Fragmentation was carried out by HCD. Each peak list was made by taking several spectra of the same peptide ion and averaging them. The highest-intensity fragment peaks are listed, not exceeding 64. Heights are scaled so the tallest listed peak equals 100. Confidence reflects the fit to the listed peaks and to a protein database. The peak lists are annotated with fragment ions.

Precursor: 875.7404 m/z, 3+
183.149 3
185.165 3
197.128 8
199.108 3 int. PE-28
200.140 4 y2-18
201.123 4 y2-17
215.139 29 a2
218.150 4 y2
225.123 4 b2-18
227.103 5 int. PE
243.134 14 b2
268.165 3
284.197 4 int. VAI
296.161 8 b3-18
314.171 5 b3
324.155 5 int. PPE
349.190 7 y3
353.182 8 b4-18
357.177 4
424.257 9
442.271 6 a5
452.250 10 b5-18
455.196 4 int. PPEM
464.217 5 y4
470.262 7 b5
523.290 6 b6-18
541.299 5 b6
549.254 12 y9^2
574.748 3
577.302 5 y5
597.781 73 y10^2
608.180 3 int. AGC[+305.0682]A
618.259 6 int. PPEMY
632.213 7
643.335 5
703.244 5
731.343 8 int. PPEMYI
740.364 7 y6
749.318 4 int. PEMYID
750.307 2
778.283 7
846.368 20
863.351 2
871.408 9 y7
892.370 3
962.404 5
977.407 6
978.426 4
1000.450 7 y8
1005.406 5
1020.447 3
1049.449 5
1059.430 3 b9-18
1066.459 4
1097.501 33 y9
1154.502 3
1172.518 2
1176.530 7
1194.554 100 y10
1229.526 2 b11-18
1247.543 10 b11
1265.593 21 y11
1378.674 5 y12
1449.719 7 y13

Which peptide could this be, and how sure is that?
ELAGVAGC[+305.0682]AVAIAPPEMYIDMAK 99%

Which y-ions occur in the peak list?
y2, y3, y4, y5, y6, y7, y8, y9, y10, y11, y12 and y13.

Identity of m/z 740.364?
The identity of the m/z 740.364 peak is y6: the last 6 residues (YIDMAK), charge 1+.